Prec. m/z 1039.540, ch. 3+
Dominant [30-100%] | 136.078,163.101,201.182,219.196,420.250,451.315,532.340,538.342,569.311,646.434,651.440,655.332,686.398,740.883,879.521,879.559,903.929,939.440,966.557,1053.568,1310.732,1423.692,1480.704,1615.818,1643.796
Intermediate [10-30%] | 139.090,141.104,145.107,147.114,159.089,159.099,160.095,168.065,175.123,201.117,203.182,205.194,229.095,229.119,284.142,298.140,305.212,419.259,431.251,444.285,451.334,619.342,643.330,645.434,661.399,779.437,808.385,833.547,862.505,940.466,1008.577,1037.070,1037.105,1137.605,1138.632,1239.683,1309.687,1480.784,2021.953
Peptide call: (itraq8)-RAETVFEGDGGGYYAWSSPMLSK(itraq8) (secure, 99%)
Modified residues: an iTRAQ 8-plex tag on the N-terminus and an iTRAQ 8-plex tag on K23
Molecular formula: C126[13C]14H210N34[15N]2O42S
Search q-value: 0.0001
Source protein: Cupin type-1 domain-containing protein (Ahy_A03g010686, A0A445DN63)
Taxon: Arachis hypogaea
Neutral mass: 3115.598 Da
Order not fixed by the main ion series: R1-A2, T4-V5, G8-D9, P19-M20
Matched peaks:
136.078,imm Y
159.089,imm W
305.212,intact tag
431.251,b5++
451.315,y1+
532.340,b2+
538.342,y2+
569.311,b7++
651.440,y3+
655.332,b9++
661.399,b3+
740.883,b12++
862.505,y5-NH3+
879.521,y5+
903.929,b14++
939.440,b15++
966.557,y6+
1008.577,b6+
1053.568,y7+
1137.605,b7+
1239.683,y8+
1309.687,b9+
1310.732,y9+
1423.692,b11+
1480.704,b12+
1643.796,b13+

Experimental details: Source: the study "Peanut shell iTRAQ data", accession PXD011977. organism=Arachis hypogaea. Conditions of this sample: run type: fraction series; material: shell; extract: high-pH reversed-phase peptide fraction; itraq channels: mixed treatment conditions. For digestion, trypsin was used. Measurements were performed with TripleTOF 5600 as the instrument.